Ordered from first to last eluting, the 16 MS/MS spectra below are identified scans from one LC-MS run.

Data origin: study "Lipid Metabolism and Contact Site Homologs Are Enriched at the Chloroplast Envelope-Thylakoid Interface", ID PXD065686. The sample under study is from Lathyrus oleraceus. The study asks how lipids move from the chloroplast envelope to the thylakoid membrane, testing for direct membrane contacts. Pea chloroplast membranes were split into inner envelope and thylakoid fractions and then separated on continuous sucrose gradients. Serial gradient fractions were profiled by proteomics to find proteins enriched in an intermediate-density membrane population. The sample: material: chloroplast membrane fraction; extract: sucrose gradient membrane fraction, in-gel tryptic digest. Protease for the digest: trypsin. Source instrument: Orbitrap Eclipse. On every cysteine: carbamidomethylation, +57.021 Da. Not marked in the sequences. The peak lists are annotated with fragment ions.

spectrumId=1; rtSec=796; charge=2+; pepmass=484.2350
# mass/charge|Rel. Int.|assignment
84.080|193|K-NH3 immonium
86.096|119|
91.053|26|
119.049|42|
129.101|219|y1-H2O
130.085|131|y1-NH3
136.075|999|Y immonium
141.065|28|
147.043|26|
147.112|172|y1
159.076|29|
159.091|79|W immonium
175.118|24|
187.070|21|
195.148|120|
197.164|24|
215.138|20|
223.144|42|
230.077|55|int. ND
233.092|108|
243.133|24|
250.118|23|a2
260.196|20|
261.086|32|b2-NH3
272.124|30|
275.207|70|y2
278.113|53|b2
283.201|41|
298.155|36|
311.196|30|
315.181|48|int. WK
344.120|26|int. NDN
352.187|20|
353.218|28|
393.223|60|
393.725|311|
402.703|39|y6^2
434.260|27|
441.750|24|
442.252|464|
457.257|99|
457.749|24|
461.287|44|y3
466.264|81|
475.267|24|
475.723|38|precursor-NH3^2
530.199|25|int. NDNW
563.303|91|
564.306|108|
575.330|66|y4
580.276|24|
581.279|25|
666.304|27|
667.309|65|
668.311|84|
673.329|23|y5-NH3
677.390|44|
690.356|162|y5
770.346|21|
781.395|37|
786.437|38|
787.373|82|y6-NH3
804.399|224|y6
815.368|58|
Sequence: YNDNWKK, 99%
Molecular formula: C44H62N12O13; Theoretical neutral mass: 966.4559 Da; Backbone bonds with an ion: 6 of 6; Neutral mass: 966.455 Da

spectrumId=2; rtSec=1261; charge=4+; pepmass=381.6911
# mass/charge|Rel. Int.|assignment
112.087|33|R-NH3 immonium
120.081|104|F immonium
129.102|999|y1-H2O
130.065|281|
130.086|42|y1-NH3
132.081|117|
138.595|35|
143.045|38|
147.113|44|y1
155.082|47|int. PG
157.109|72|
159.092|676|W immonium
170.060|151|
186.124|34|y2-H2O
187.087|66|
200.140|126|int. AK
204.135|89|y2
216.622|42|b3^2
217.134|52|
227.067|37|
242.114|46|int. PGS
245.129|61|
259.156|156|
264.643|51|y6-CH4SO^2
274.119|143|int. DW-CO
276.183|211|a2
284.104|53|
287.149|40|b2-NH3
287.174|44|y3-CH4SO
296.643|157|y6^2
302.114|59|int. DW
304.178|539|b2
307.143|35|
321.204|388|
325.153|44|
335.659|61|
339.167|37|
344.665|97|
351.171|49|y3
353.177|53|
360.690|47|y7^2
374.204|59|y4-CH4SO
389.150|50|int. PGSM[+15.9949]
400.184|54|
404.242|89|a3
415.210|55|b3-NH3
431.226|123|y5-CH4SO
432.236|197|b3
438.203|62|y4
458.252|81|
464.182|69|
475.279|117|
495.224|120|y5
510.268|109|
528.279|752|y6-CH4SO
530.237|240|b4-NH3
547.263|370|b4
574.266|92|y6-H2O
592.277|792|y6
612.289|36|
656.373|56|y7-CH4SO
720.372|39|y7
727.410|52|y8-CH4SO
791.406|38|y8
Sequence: RFQDWAKPGSM[+15.9949]GK, 99%
Molecular formula: C67H102N20O19S; Theoretical neutral mass: 1522.7351 Da; Backbone bonds with an ion: 11 of 12; Neutral mass: 1522.735 Da

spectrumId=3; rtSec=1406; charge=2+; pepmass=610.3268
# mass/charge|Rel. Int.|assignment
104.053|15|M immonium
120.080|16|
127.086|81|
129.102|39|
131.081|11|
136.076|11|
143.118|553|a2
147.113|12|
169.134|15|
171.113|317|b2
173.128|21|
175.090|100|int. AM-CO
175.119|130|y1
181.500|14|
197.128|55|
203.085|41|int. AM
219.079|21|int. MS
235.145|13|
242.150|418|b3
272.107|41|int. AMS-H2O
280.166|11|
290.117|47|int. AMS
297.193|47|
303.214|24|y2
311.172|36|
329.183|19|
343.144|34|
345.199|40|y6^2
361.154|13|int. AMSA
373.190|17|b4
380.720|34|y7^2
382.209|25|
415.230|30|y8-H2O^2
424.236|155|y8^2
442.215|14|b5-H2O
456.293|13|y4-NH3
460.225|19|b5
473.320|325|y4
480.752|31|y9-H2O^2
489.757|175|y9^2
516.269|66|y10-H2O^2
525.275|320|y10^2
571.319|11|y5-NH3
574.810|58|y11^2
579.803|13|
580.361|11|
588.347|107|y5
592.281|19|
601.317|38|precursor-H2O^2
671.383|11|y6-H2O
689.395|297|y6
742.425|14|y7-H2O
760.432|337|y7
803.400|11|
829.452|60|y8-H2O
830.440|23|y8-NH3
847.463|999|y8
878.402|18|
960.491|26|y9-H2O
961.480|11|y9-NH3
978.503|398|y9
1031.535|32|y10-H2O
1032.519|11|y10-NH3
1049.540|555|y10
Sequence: AVAMSATDGLKR, 99%
Molecular formula: C50H90N16O17S; Theoretical neutral mass: 1218.6391 Da; Backbone bonds with an ion: 10 of 11; Neutral mass: 1218.639 Da

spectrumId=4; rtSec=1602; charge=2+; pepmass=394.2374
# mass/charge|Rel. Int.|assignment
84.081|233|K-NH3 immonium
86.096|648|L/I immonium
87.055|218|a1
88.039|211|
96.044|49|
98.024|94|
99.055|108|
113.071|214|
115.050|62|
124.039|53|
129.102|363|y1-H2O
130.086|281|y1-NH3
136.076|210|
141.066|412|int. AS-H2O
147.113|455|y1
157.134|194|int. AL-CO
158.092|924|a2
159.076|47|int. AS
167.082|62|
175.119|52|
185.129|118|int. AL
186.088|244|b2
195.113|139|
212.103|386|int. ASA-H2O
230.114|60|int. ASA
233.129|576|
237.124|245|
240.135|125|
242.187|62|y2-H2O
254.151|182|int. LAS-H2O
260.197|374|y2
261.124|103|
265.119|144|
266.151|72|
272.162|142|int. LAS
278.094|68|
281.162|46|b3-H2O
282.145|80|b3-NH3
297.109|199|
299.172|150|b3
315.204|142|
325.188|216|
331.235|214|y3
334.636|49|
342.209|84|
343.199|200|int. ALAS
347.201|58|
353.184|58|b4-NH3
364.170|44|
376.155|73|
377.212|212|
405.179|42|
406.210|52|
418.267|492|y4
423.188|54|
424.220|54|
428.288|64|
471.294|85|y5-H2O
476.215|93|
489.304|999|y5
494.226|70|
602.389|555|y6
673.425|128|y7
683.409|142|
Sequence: NALASALK, 99%
Molecular formula: C34H62N10O11; Theoretical neutral mass: 786.4600 Da; Backbone bonds with an ion: 7 of 7; Neutral mass: 786.460 Da

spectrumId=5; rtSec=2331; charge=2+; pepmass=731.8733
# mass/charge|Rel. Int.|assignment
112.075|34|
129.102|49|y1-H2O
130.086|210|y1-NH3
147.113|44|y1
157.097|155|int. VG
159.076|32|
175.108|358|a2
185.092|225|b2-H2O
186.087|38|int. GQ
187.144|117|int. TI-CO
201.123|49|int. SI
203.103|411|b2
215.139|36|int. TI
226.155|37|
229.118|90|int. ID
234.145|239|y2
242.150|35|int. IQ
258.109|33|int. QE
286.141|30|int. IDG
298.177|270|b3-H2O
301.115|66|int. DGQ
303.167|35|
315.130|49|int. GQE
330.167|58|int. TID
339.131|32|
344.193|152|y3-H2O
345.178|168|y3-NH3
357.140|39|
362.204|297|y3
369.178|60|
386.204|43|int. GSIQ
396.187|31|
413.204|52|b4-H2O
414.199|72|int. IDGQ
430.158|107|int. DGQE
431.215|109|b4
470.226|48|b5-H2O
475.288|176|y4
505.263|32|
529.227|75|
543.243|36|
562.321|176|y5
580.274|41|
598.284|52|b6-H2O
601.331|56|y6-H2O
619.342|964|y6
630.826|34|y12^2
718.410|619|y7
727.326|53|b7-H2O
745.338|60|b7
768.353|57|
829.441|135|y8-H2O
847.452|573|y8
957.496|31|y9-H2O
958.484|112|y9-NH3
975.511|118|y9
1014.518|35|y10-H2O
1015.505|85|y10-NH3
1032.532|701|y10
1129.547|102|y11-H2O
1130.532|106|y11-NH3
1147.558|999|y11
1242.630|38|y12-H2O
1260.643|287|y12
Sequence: TTIDGQEVGSIQSK, 99%
Molecular formula: C60H103N17O25; Theoretical neutral mass: 1461.7311 Da; Backbone bonds with an ion: 12 of 13; Neutral mass: 1461.732 Da

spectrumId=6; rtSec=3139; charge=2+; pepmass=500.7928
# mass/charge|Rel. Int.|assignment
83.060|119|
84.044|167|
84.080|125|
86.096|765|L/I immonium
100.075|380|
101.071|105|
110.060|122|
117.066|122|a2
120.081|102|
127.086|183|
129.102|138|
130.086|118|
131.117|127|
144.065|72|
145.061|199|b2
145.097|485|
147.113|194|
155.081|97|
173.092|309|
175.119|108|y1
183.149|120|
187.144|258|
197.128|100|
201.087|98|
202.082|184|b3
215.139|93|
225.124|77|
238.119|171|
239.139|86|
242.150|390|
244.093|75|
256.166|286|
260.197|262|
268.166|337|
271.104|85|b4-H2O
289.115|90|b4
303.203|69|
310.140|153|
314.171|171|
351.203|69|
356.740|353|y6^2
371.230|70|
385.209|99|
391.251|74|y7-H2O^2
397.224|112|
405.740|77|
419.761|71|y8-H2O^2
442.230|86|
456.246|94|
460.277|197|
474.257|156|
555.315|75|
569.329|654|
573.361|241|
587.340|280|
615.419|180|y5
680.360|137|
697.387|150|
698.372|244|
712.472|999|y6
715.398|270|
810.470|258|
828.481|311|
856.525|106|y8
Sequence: SGGSPITLIR, 99%
Molecular formula: C43H77N13O14; Theoretical neutral mass: 999.5713 Da; Backbone bonds with an ion: 5 of 9; Neutral mass: 999.571 Da

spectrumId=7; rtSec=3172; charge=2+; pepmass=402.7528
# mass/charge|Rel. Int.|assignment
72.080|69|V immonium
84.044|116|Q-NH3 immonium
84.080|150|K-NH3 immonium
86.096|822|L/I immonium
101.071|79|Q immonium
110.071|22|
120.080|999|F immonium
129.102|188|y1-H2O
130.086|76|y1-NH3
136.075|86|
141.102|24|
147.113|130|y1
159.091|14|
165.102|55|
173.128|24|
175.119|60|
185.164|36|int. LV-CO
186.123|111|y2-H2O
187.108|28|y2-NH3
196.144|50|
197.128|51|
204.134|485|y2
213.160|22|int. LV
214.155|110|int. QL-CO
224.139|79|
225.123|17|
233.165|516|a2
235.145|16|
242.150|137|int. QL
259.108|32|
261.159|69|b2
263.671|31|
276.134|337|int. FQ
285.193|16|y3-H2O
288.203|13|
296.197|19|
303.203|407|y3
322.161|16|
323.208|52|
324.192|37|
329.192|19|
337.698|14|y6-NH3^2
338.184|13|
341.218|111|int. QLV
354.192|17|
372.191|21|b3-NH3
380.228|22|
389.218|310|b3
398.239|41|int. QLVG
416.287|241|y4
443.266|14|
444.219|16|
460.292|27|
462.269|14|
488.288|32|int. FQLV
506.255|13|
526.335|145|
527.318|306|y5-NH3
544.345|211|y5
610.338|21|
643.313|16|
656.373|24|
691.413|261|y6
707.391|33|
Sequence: LFQLVGK, 99%
Molecular formula: C39H65N9O9; Theoretical neutral mass: 803.4905 Da; Backbone bonds with an ion: 6 of 6; Neutral mass: 803.491 Da

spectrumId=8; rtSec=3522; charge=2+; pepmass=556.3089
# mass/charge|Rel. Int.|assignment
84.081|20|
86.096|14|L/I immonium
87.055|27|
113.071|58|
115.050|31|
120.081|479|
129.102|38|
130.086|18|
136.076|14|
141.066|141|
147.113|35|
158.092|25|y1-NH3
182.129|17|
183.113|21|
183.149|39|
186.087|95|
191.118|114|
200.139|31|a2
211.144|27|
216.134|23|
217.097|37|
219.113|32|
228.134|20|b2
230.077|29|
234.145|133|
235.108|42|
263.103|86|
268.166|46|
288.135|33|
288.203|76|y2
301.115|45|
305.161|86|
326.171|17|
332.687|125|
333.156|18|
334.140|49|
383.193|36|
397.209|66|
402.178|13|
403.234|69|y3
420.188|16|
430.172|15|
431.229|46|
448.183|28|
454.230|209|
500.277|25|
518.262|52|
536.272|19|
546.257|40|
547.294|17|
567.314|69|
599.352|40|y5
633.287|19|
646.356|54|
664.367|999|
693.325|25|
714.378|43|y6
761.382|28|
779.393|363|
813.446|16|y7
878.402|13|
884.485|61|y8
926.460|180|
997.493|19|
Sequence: QVAVDVPDIR, 90%
Molecular formula: C48H82N14O16; Theoretical neutral mass: 1110.6033 Da; Backbone bonds with an ion: 6 of 9; Neutral mass: 1110.603 Da

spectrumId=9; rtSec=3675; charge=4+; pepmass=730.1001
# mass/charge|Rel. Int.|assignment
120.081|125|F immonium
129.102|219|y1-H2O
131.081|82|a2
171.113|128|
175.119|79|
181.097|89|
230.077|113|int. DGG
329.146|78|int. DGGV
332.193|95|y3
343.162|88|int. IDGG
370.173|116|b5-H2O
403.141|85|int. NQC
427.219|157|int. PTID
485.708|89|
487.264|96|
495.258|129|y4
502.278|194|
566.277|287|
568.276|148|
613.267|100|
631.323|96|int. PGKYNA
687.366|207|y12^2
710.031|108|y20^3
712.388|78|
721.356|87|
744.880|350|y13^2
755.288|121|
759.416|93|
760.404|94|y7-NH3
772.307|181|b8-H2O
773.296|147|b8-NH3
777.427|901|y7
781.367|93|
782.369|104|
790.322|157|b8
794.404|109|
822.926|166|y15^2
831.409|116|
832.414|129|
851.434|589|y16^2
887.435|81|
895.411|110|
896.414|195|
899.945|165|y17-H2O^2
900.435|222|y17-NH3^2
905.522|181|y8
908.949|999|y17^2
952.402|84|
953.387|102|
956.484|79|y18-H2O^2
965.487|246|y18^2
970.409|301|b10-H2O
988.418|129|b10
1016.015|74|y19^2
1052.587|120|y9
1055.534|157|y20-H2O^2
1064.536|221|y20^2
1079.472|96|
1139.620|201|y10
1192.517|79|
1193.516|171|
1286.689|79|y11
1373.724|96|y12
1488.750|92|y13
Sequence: GTGTANQCPTIDGGVDSFSFKPGKYNAK, 99%
Molecular formula: C126H193N35O43S; Theoretical neutral mass: 2916.3712 Da; Backbone bonds with an ion: 15 of 27; Neutral mass: 2916.371 Da

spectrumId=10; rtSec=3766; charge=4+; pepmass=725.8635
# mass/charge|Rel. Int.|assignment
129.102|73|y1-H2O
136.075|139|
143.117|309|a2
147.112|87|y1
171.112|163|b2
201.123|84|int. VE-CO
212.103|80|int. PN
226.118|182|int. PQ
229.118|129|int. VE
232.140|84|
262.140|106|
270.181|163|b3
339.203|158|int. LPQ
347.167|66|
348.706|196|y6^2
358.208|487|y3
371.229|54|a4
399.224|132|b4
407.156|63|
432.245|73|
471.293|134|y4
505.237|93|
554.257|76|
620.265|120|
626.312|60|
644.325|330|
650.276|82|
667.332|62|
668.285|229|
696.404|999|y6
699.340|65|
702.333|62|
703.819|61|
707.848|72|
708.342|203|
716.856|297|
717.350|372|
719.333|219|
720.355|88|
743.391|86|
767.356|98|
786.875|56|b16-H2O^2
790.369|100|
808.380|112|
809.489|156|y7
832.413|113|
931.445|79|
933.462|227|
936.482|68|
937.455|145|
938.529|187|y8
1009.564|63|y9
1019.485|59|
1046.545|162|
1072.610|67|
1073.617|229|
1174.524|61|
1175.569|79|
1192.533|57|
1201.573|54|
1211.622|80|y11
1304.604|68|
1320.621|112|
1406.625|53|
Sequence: AVVEPSSSKEETTSSAVDSAELPQLPNK, 90%
Molecular formula: C122H202N32O49; Theoretical neutral mass: 2899.4298 Da; Backbone bonds with an ion: 11 of 27; Neutral mass: 2899.425 Da
Probable second peptide in the scan: GGYEITIVDASDGR, charge 2, m/z 726.85; its peaks: 232.140 -> y2, 347.167 -> y3, 407.156 -> b4, 505.237 -> y5, 620.265 -> y6, 719.333 -> y7, 832.413 -> y8, 933.462 -> y9, 1046.545 -> y10

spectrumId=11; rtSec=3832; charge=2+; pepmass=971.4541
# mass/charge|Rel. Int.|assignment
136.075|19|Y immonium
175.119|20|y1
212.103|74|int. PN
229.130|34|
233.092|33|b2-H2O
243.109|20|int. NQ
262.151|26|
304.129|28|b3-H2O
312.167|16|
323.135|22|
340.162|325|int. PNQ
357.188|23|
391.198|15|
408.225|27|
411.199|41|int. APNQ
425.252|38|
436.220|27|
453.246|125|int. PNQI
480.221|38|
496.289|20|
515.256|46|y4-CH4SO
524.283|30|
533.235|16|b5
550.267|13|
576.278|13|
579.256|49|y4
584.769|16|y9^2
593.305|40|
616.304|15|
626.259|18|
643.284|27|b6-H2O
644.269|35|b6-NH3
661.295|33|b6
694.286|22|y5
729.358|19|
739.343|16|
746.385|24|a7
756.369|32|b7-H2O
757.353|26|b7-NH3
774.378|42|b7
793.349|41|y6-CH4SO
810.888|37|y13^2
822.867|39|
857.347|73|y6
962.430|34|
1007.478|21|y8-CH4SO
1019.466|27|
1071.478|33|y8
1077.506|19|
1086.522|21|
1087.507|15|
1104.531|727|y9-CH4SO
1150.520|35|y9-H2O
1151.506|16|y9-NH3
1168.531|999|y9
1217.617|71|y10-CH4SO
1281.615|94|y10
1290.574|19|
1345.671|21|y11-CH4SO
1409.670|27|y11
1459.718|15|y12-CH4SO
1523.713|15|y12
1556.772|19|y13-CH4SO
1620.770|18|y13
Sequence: YSAPNQIPTIYDM[+15.9949]QER, 99%
Molecular formula: C84H128N22O29S; Theoretical neutral mass: 1940.8938 Da; Backbone bonds with an ion: 10 of 15; Neutral mass: 1940.894 Da

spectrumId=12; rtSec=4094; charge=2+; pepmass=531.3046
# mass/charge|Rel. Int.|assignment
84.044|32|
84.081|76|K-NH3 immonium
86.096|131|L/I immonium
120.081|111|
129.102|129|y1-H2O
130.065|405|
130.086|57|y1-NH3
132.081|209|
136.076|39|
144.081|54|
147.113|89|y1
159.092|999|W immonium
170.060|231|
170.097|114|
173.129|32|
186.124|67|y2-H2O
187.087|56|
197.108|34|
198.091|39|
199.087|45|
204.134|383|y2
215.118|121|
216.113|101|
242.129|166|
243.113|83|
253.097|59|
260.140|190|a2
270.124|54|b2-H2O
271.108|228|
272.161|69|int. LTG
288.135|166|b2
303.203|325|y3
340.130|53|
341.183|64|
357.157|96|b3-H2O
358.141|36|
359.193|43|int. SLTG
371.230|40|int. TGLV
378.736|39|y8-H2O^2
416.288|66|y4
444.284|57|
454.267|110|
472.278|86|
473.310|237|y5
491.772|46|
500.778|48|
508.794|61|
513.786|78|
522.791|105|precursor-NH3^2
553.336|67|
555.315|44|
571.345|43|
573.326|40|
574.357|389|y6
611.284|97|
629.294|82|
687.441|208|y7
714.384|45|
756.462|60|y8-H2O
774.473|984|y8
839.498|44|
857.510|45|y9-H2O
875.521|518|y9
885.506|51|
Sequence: WTSLTGLVGK, 99%
Molecular formula: C49H80N12O14; Theoretical neutral mass: 1060.5917 Da; Backbone bonds with an ion: 9 of 9; Neutral mass: 1060.595 Da

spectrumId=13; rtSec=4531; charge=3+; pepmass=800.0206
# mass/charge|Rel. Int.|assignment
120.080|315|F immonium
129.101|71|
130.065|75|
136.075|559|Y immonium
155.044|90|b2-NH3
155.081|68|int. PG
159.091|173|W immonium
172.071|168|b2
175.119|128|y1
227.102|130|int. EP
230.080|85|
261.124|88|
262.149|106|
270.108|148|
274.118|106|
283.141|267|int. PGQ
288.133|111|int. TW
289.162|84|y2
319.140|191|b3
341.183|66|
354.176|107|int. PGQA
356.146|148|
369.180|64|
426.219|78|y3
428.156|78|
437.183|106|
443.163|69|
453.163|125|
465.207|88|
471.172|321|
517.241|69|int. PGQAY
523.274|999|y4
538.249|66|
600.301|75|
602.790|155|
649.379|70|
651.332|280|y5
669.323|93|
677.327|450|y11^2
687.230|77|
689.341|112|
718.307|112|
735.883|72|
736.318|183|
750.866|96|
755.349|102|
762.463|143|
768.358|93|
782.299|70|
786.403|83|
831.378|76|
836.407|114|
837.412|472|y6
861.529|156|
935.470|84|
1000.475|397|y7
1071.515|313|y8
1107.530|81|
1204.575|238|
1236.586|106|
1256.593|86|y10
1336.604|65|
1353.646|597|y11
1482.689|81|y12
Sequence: GNFYM[+15.9949]TWEPGQAYWQPHNR, 99%
Molecular formula: C110H144N30O30S; Theoretical neutral mass: 2397.0385 Da; Backbone bonds with an ion: 13 of 18; Neutral mass: 2397.040 Da

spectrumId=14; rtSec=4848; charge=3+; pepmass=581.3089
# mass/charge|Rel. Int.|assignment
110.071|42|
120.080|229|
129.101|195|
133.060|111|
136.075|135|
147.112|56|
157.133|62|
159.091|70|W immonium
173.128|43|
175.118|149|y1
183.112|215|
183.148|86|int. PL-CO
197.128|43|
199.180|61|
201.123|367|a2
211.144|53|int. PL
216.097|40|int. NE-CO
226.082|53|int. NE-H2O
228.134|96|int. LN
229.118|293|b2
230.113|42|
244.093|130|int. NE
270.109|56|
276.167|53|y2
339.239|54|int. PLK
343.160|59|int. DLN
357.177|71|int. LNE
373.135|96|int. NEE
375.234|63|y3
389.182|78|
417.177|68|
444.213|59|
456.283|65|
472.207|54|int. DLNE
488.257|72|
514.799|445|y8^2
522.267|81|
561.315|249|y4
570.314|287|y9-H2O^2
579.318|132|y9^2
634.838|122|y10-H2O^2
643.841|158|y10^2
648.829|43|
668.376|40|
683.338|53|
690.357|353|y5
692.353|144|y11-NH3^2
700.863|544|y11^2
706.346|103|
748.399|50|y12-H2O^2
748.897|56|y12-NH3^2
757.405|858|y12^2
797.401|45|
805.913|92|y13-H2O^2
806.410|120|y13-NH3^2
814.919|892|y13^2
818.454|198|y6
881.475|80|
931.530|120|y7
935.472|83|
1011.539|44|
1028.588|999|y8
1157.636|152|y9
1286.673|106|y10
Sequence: LDLNEEPLKEWVTR, 99%
Molecular formula: C78H124N20O25; Theoretical neutral mass: 1740.9046 Da; Backbone bonds with an ion: 13 of 13; Neutral mass: 1740.905 Da

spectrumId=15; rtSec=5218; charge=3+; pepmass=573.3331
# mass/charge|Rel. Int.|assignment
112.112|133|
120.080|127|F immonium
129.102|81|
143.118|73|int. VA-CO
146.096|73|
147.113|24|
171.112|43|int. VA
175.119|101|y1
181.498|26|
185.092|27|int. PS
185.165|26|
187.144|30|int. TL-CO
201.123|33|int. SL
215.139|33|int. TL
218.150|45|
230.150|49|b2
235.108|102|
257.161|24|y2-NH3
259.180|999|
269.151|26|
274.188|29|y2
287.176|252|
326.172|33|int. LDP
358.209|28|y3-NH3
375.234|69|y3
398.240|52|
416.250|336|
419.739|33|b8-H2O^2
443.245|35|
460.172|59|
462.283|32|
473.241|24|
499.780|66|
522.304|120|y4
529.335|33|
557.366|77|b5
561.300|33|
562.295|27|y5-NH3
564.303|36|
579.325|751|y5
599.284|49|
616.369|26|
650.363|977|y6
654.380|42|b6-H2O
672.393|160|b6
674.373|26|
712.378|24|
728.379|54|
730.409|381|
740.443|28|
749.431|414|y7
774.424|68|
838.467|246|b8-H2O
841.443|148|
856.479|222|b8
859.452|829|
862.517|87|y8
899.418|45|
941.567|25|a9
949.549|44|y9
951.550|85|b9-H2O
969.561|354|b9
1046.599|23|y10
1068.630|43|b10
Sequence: TKTLLDPSLVAGFTVR, 99%
Molecular formula: C78H132N20O23; Theoretical neutral mass: 1716.9774 Da; Backbone bonds with an ion: 12 of 15; Neutral mass: 1716.977 Da

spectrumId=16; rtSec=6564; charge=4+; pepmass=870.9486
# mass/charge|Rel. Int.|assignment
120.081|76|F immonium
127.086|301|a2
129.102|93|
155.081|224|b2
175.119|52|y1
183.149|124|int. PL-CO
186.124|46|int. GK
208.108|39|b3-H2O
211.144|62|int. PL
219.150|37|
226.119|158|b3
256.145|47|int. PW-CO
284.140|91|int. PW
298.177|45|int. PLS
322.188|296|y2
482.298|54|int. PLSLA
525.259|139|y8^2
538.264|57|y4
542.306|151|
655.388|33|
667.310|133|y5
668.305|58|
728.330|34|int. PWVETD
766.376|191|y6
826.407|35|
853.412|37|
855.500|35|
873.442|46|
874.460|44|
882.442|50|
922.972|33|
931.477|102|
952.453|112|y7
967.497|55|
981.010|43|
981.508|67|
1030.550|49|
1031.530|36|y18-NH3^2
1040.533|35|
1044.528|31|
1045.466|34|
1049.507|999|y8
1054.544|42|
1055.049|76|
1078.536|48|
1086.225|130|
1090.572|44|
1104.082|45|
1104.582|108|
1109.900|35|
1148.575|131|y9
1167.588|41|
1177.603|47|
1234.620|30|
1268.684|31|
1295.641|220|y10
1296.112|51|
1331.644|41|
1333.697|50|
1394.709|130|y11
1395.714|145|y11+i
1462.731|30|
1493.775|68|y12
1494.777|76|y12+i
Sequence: GPAPLSLALAHCDVGVEDGKVVFVPWVETDFR, 90%
Molecular formula: C159H242N40O46S; Theoretical neutral mass: 3479.7548 Da; Backbone bonds with an ion: 13 of 31; Neutral mass: 3479.765 Da